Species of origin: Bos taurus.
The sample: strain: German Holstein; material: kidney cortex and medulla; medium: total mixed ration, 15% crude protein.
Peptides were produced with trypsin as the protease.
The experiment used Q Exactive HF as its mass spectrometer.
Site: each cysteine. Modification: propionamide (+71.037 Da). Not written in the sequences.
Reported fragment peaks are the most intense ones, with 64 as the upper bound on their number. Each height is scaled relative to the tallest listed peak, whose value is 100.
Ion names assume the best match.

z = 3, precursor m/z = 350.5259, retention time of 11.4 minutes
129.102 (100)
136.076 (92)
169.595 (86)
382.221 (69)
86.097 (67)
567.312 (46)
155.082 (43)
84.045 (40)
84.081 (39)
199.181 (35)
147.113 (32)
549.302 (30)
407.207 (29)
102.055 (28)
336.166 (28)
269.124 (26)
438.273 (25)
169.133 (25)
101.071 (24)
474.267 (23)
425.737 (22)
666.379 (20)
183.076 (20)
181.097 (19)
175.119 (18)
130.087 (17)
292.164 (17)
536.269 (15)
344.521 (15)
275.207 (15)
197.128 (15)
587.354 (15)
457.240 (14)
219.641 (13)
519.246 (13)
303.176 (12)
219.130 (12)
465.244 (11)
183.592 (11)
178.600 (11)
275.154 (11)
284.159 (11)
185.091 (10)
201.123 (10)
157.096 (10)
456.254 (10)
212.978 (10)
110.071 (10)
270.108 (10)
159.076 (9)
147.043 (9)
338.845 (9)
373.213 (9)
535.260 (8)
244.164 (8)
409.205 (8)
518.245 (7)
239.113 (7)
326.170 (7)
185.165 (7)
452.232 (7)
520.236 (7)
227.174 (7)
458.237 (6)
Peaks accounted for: 84.045 [imm(E-H2O)], 84.081 [imm(K-NH3)], 101.071 [a(1)], 102.055 [imm(E)], 129.102 [y(1)-H2O], 130.087 [y(1)-NH3], 136.076 [imm(Y)], 147.113 [y(1)], 183.076 [b(2)-NH3], 219.641 [y(3)^2], 269.124 [b(3)-H2O], 270.108 [b(3)-NH3], 275.154 [y(4)-H2O^2], 275.207 [y(2)], 284.159 [y(4)^2], 326.170 [int PVE], 344.521 [precursor-H2O^3], 373.213 [y(6)-H2O^2], 382.221 [y(6)^2], 425.737 [y(7)^2], 438.273 [y(3)], 452.232 [b(8)^2], 465.244 [b(5)-H2O], 549.302 [y(4)-H2O], 567.312 [y(4)], 666.379 [y(5)]
Proposed peptide: QASPVEYKK
Certainty: 0.99
Elemental formula: C47H76N12O15
Theoretical neutral mass: 1048.5553 Da
Precursor error: +0.5 ppm
Protein match: Calnexin (CANX, A7Z066)
Location: 509-517
Organism: Bos taurus
Order not fixed by the main ion series: Q1-A2